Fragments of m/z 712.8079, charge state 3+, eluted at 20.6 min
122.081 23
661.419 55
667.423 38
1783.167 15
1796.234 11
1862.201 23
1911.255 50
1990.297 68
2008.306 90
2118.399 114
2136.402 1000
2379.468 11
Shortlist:
1) KPKAAKPKATKAKKAVSKKK | 90%
Mods: none; Precursor mass error: +1.1 ppm; Matched intensity: 83%; Backbone bonds with an ion: 5 of 19; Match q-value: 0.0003; Protein's organism: Bos taurus; Measured neutral mass: 2135.402 Da
Annotation:
y17	1783.17
b18	1862.20
y18	1911.26
b19	1990.30
y19	2008.31
precursor	2136.40

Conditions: In terms of species, the sample is from Bos taurus. These are peptides measured without any protease digest.